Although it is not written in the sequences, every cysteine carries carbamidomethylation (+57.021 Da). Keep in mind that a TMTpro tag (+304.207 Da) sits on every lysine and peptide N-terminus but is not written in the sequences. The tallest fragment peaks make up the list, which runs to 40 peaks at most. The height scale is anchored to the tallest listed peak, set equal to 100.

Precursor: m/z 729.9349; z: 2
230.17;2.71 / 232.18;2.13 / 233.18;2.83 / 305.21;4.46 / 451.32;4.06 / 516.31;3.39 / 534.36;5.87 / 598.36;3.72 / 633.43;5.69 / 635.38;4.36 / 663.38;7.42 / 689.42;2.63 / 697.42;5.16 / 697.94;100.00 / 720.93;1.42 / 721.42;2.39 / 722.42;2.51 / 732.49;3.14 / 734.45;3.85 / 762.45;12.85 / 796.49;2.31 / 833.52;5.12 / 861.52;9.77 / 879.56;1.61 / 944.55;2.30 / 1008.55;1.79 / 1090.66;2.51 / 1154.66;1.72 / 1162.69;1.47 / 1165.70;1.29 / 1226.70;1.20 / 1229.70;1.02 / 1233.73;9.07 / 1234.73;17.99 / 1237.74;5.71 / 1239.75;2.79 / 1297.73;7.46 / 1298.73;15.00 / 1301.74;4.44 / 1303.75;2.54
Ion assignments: 305.21 -> whole tag; 451.32 -> y1; 516.31 -> b2; 534.36 -> y2-CH4SO; 598.36 -> y2; 633.43 -> y3-CH4SO; 635.38 -> a3; 663.38 -> b3; 697.42 -> y3; 697.94 -> precursor-CH4SO^2+; 720.93 -> precursor-H2O^2+; 721.42 -> precursor-NH3^2+; 732.49 -> y4-CH4SO; 734.45 -> a4; 762.45 -> b4; 796.49 -> y4; 833.52 -> a5; 861.52 -> b5; 879.56 -> y5-CH4SO; 944.55 -> b6-CH4SO; 1008.55 -> b6
Assignment: PNFVVM(ox)K (99%)
Elemental formula: C55[13C]14H113N11[15N]4O16S | Monoisotopic mass: 1457.8562 Da | From protein: N-alpha-acetyltransferase 35, NatC auxiliary subunit (Naa35, Q6PHQ8) | Location: 689-695

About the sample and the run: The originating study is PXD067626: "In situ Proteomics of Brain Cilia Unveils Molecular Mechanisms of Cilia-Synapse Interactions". Sample origin: Mus musculus. Conditions of this sample: extract: streptavidin-enriched biotinylated proteins; fraction: fraction 11. Protein digestion was performed with trypsin. Precursor fragmentation: HCD.